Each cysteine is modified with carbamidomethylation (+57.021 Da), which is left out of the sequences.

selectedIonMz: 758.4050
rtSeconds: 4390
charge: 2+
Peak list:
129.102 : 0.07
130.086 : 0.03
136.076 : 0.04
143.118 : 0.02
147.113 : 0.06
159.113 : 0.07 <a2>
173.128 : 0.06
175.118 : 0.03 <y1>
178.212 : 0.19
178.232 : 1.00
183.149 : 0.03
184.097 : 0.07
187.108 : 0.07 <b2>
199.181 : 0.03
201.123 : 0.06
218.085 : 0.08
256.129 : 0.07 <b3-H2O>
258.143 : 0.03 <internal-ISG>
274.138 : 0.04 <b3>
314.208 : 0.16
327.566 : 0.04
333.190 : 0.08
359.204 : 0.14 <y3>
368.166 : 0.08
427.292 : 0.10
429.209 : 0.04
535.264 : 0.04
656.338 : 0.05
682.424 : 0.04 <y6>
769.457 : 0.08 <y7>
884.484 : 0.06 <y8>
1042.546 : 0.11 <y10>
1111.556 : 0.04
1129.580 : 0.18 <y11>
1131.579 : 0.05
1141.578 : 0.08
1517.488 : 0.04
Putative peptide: SVSISGTDSPLLPSR (high)
Modifications: none
Elemental formula: C64H110N18O24
Calculated monoisotopic mass: 1514.7940 Da
Error: +0.9 ppm
Neutral mass: 1514.795 Da
Order not shown by the fragments: S1-V2, G6-T7, P10-L12, P13-S14

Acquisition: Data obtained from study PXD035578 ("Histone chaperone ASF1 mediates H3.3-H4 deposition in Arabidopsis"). Source species: Arabidopsis thaliana. The study asks whether the Arabidopsis histone chaperone ASF1 works with the HIRA (H3.3) or CAF-1 (H3.1) deposition pathway. Immunoprecipitation-mass spectrometry of tagged ASF1A and ASF1B from inflorescences identified interacting proteins, alongside genetic, chromatin and transcriptomic analyses of asf1 mutants. Co-immunoprecipitation of epitope-tagged ASF1 from young inflorescences; urea digestion with Lys-C and trypsin; C18 desalting; 140 min nano-LC gradient on an in-house ReproSil C18 column; Orbitrap Fusion/Lumos MS/MS. Conditions of this sample: strain: Col-0; method: IP-MS, 140 min gradient, Orbitrap. Enzymatic digestion was performed using trypsin. Peptides were fragmented with HCD.